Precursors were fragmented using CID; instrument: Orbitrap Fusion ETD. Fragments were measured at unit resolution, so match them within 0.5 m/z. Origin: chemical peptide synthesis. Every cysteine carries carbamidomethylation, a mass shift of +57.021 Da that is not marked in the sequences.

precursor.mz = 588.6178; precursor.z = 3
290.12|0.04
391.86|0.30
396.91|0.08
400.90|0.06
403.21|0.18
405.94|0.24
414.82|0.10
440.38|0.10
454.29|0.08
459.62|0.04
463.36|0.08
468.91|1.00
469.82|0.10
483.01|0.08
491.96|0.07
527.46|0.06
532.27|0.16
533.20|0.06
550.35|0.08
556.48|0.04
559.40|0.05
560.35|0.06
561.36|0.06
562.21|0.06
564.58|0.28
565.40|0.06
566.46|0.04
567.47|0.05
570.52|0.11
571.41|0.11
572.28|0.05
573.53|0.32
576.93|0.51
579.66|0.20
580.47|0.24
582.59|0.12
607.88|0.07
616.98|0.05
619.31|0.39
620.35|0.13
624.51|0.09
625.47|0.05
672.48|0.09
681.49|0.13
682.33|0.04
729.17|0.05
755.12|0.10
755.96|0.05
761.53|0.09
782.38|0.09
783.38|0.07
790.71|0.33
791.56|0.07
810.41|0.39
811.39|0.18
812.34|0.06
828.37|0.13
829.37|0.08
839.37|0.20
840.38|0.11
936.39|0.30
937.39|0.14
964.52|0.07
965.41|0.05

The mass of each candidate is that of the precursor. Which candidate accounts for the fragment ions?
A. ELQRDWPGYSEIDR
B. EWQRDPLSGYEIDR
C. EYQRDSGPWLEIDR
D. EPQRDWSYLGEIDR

A fits best.

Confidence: 99%
Ions assigned: y8^2+ (468.91), b6-18 (810.41), y5 (619.31), b9^2+ (573.53), y6^2+ (391.86), y8 (936.39), y7 (839.37), y3 (403.21), y4 (532.27), y8 iso1 (937.39), b6 (828.37), b11^2+ (681.49), y5 iso1 (620.35), p-18^3+ (582.59), y7 iso1 (840.38), b6^2+ (414.82), y12^2+ (761.53), b11-18^2+ (672.48), y6 (782.38), b7^2+ (463.36), b7-18^2+ (454.29), b6 iso1 (829.37), b8^2+ (491.96), y4 iso1 (533.20), b10^2+ (616.98), y2 (290.12)